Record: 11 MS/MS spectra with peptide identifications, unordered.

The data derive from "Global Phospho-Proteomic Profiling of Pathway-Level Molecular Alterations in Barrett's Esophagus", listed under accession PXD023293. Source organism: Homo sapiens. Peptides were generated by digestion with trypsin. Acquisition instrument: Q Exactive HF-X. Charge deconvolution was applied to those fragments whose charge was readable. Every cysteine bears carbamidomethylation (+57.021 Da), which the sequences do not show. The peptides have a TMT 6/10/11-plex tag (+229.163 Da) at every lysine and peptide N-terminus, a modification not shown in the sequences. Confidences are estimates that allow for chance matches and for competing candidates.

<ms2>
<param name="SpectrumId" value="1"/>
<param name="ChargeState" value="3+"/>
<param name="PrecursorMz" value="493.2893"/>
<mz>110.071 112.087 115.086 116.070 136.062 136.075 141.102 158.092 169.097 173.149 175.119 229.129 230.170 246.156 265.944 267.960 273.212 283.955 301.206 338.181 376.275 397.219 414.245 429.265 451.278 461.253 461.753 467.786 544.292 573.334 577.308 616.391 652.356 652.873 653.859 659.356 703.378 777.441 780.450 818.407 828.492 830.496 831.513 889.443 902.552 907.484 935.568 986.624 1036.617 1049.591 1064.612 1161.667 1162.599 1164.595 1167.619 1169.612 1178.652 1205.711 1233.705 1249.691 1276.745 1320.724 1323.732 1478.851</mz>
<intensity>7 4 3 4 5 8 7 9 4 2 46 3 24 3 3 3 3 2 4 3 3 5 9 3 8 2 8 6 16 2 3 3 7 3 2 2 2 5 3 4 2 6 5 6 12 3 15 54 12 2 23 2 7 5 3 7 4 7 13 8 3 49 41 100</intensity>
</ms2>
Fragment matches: 112.087 [Imm-R-NH3] | 136.075 [Imm-Y] | 158.092 [y1-NH3] | 175.119 [y1] | 229.129 [y2-NH3] | 230.170 [whole tag] | 246.156 [y2] | 273.212 [a1] | 301.206 [b1] | 397.219 [y4-NH3] | 414.245 [y4] | 429.265 [b2] | 451.278 [b4²⁺] | 467.786 [y6²⁺] | 544.292 [b3] | 577.308 [y5] | 1036.617 [a5] | 1049.591 [y7] | 1064.612 [b5] | 1161.667 [b6]
Hits:
- AQDKYPAAR	99%
Molecular formula: C60[13C]8H110N16[15N]2O18; Theoretical neutral mass: 1476.8455 Da; Residues the ladder does not order: none

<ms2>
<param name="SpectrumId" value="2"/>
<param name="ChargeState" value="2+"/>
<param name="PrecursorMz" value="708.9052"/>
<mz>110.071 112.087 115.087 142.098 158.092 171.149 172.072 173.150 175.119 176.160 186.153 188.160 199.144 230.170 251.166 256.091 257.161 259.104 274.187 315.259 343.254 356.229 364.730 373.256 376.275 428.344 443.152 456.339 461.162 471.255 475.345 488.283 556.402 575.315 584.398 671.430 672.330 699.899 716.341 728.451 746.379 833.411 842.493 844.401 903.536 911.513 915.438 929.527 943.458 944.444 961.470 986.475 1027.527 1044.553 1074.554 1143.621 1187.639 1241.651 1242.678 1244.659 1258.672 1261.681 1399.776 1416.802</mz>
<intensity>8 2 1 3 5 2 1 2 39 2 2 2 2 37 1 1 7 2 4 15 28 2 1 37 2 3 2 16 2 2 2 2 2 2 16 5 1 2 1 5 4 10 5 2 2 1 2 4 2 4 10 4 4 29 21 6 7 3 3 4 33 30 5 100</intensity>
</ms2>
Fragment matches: 112.087 [Imm-R-NH3] | 158.092 [y1-NH3] | 171.149 [VV-CO internal] | 172.072 [GN internal] | 175.119 [y1] | 199.144 [VV internal] | 230.170 [whole tag] | 257.161 [y2-NH3] | 259.104 [SGN internal] | 274.187 [y2] | 315.259 [a1] | 343.254 [b1] | 356.229 [y3-NH3] | 373.256 [y3] | 428.344 [a2] | 456.339 [b2] | 471.255 [y4-NH3] | 488.283 [y4] | 556.402 [a3] | 575.315 [y5] | 584.398 [b3] | 671.430 [b4] | 672.330 [y6-NH3] | 699.899 [p-H2O²⁺] | 728.451 [b5] | 746.379 [y7] | 833.411 [y8] | 842.493 [b6] | 911.513 [b7-H2O] | 929.527 [b7] | 943.458 [y9-H2O] | 944.444 [y9-NH3] | 961.470 [y9] | 1027.527 [b8-NH3] | 1044.553 [b8] | 1074.554 [y10] | 1143.621 [b9] | 1416.802 [p]
Hits:
- LLQSGNSDVVR	99%
Molecular formula: C57[13C]4H106N17[15N]O20; Theoretical neutral mass: 1415.7935 Da; Residues the ladder does not order: none

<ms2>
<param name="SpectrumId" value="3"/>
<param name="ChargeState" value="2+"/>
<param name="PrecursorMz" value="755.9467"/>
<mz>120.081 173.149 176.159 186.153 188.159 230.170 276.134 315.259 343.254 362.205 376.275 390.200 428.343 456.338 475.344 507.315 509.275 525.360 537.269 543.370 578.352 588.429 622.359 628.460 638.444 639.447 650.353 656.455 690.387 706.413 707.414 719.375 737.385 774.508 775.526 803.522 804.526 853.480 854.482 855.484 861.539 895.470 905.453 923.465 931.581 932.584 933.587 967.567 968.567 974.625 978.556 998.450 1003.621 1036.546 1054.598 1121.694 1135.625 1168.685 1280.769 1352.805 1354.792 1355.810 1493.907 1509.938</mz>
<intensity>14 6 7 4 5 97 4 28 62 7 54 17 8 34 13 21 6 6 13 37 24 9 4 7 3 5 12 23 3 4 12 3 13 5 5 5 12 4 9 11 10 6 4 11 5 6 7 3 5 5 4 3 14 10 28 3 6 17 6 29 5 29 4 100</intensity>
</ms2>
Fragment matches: 120.081 [Imm-F] | 230.170 [whole tag] | 362.205 [a1] | 376.275 [y1] | 390.200 [b1] | 475.344 [y2] | 509.275 [a2] | 537.269 [b2] | 588.429 [y3] | 622.359 [a3] | 650.353 [b3] | 719.375 [b4-H2O] | 737.385 [b4] | 774.508 [y4] | 861.539 [y5] | 895.470 [a5] | 905.453 [b5-H2O] | 923.465 [b5] | 974.625 [y6] | 1036.546 [b6] | 1121.694 [y7] | 1135.625 [b7]
Hits:
- CFLSWLVK	99%
Molecular formula: C67[13C]8H117N13[15N]2O15S; Theoretical neutral mass: 1509.8783 Da; Residues the ladder does not order: none

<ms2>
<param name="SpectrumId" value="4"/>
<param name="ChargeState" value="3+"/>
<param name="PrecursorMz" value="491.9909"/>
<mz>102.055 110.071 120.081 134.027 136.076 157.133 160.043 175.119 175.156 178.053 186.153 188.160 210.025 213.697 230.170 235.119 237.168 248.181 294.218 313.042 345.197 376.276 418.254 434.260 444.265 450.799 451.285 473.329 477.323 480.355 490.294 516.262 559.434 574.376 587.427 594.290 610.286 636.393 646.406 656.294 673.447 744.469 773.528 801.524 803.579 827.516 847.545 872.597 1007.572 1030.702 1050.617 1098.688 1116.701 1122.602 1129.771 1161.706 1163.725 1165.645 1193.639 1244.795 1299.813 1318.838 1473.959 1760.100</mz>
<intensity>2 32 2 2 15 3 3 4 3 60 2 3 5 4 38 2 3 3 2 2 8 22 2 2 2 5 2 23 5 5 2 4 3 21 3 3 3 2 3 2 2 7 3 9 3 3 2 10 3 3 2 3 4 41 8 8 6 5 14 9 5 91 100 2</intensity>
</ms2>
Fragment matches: 230.170 [whole tag] | 345.197 [b1] | 376.276 [y1] | 444.265 [b2] | 450.799 [b4²⁺] | 477.323 [y2] | 574.376 [y3] | 673.447 [y4] | 773.528 [a3] | 801.524 [b3] | 1030.702 [y5] | 1098.688 [b6] | 1129.771 [y6] | 1473.959 [p]
Hits:
- DVKVPTK	90%
Molecular formula: C59[13C]12H123N12[15N]3O17; Theoretical neutral mass: 1472.9535 Da; Residues the ladder does not order: none

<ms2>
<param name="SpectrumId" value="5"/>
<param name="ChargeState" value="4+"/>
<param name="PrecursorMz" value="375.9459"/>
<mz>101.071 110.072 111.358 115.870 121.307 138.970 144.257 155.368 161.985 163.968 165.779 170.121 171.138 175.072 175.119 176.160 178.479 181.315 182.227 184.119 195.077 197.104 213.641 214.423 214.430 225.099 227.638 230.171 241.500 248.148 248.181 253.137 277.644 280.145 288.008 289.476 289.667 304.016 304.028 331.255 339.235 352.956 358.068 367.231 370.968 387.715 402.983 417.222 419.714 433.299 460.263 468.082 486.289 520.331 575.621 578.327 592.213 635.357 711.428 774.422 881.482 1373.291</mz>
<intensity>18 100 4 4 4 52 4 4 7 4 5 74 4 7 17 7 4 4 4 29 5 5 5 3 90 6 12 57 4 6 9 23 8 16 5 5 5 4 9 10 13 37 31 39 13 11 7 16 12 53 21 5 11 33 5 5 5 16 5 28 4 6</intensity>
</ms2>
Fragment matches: 101.071 [Imm-Q] | 110.072 [Imm-H] | 184.119 [b1²⁺] | 230.171 [whole tag] | 248.148 [b2²⁺] | 289.476 [b5³⁺] | 339.235 [a1] | 367.231 [b1] | 433.299 [y2] | 520.331 [y3] | 578.327 [b3-CH4SO] | 635.357 [y4]
Hits:
- HQM(ox)SHDSGK	98%
Molecular formula: C56[13C]8H103N17[15N]2O20S; Theoretical neutral mass: 1499.7557 Da; Residues the ladder does not order: M3-H5, G8-K9

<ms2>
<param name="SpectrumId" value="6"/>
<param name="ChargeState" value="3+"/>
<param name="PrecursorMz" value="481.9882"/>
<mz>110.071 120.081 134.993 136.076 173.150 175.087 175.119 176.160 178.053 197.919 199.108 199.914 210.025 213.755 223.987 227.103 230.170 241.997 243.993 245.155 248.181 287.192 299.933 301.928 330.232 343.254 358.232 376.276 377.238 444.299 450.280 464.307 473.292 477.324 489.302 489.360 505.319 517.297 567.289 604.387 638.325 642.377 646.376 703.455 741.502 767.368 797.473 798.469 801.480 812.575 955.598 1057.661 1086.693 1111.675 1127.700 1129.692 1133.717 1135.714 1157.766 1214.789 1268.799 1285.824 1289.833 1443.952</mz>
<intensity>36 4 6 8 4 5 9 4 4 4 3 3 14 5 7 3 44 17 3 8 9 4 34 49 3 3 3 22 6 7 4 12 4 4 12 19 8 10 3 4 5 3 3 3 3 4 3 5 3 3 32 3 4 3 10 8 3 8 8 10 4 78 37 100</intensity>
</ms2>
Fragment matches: 230.170 [whole tag] | 287.192 [b1] | 376.276 [y1] | 489.360 [y2] | 604.387 [y3] | 703.455 [y4] | 741.502 [b3] | 955.598 [b5] | 1157.766 [y6] | 1443.952 [p]
Hits:
- GPKVDIK	90%
Molecular formula: C58[13C]12H121N12[15N]3O16; Theoretical neutral mass: 1442.9429 Da; Residues the ladder does not order: P2-K3

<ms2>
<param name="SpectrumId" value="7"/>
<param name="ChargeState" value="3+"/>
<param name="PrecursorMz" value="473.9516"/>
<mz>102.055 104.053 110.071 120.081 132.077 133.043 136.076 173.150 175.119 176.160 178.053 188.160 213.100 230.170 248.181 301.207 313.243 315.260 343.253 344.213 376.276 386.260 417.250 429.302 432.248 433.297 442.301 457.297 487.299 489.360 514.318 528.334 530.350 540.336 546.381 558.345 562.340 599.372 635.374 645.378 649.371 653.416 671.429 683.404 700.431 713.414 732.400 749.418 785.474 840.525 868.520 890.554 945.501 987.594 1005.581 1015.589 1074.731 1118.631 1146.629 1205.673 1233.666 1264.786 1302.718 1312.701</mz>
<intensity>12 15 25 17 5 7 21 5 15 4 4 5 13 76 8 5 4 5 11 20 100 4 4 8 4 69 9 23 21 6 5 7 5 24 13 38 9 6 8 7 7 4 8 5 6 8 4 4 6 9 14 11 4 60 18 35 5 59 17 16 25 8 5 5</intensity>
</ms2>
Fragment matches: 133.043 [Imm-C(cam)] | 230.170 [whole tag] | 344.213 [b1] | 376.276 [y1] | 429.302 [a2] | 457.297 [b2] | 530.350 [a3] | 540.336 [b3-H2O] | 558.345 [b3] | 635.374 [y3] | 653.416 [b4-H2O] | 671.429 [b4] | 749.418 [y4] | 785.474 [b5] | 945.501 [b6]
Hits:
- NITINCVK	99%
Molecular formula: C56[13C]8H112N14[15N]2O17S; Theoretical neutral mass: 1418.8321 Da; Residues the ladder does not order: none

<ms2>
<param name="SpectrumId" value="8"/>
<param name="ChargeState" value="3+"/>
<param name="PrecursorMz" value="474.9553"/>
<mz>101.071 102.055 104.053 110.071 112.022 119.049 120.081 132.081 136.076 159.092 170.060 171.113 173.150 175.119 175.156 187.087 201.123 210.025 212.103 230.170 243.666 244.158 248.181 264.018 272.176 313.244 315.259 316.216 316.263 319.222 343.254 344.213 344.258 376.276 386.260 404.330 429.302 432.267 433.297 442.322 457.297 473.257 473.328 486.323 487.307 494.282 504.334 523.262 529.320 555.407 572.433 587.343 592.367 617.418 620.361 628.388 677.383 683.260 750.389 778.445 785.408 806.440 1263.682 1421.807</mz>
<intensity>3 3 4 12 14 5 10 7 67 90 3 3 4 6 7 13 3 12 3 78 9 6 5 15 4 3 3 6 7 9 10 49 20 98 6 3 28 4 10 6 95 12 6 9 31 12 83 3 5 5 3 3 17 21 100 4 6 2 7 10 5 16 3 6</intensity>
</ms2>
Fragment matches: 101.071 [Imm-Q] | 136.076 [Imm-Y] | 159.092 [Imm-W] | 230.170 [whole tag] | 244.158 [y2-NH3²⁺] | 316.216 [a1] | 344.213 [b1] | 376.276 [y1] | 429.302 [a2] | 457.297 [b2] | 486.323 [y2-H2O] | 487.307 [y2-NH3] | 504.334 [y2] | 592.367 [a3] | 617.418 [y3] | 620.361 [b3] | 778.445 [a4] | 806.440 [b4]
Hits:
- NLYWIQK	99%
Molecular formula: C63[13C]8H109N13[15N]2O15; Theoretical neutral mass: 1421.8437 Da; Residues the ladder does not order: none

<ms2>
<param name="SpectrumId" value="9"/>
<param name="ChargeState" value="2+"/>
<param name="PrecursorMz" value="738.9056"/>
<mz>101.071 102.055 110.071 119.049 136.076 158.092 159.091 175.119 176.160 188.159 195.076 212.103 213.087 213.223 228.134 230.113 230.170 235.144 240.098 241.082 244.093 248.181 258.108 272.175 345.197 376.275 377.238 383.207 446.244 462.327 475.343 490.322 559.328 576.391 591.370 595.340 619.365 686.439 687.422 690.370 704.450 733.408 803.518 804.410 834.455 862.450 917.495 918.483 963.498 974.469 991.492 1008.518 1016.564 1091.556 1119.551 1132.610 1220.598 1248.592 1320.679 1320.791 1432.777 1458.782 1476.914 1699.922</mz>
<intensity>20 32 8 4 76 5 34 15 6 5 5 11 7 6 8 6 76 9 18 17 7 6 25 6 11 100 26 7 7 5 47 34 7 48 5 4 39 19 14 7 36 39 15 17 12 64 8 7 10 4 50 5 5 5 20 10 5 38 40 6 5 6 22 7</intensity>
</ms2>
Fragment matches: 101.071 [Imm-Q] | 158.092 [y1-NH3] | 175.119 [y1] | 230.170 [whole tag] | 345.197 [b1] | 446.244 [b2] | 559.328 [b3] | 690.370 [b4] | 804.410 [b5] | 917.495 [b6] | 918.483 [y8] | 1016.564 [b7] | 1132.610 [y10]
Hits:
- DTLMNLVQGTR	90%
Molecular formula: C59[13C]4H110N17[15N]O20S; Theoretical neutral mass: 1475.7969 Da; Residues the ladder does not order: Q8-T10

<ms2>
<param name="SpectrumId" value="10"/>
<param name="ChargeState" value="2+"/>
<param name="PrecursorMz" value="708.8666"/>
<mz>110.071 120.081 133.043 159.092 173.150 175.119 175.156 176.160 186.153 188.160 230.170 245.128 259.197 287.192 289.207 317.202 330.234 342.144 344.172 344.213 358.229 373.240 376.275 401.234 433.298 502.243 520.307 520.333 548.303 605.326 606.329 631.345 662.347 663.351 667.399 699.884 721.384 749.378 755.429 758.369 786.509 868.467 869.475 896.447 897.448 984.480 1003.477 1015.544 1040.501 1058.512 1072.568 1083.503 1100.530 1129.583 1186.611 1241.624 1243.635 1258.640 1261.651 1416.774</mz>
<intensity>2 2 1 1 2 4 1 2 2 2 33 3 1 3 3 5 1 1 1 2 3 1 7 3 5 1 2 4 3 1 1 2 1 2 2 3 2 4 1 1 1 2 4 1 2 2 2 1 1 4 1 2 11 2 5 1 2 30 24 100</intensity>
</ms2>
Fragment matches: 133.043 [Imm-C(cam)] | 159.092 [Imm-W] | 175.119 [y1] | 230.170 [whole tag] | 289.207 [a1] | 317.202 [b1] | 344.172 [y2-NH3] | 502.243 [y8²⁺] | 758.369 [b5] | 1003.477 [y8] | 1083.503 [y9-NH3] | 1100.530 [y9]
Hits:
- SPPSCIGQWR	90%
Molecular formula: C59[13C]4H98N17[15N]O17S; Theoretical neutral mass: 1415.7183 Da; Residues the ladder does not order: P3-C5, I6-W9

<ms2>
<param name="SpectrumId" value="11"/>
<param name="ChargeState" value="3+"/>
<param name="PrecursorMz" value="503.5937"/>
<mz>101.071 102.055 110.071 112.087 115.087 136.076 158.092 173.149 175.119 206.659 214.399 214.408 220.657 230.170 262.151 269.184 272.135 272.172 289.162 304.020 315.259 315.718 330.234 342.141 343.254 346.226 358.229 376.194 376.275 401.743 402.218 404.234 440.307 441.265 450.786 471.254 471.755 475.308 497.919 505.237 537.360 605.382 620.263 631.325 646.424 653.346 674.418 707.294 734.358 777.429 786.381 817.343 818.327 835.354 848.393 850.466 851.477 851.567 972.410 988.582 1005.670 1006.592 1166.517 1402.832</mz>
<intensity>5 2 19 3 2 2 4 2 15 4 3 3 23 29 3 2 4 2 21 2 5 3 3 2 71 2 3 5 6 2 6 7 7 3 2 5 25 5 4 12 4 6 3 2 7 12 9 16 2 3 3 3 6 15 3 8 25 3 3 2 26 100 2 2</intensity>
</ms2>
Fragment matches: 101.071 [Imm-Q] | 102.055 [Imm-E] | 110.071 [Imm-H] | 112.087 [Imm-R-NH3] | 158.092 [y1-NH3] | 175.119 [y1] | 230.170 [whole tag] | 262.151 [y2] | 315.259 [a1] | 343.254 [b1] | 376.194 [y3] | 401.743 [b5²⁺] | 440.307 [b2] | 497.919 [p-NH3³⁺] | 505.237 [y4] | 537.360 [b3] | 620.263 [y5] | 646.424 [a4] | 674.418 [b4] | 707.294 [y6] | 817.343 [y7-H2O] | 818.327 [y7-NH3] | 835.354 [y7] | 972.410 [y8] | 1166.517 [y10]
Hits:
- IPPHQSDENSR	99%
Molecular formula: C60[13C]4H102N19[15N]O22; Theoretical neutral mass: 1507.7582 Da; Residues the ladder does not order: none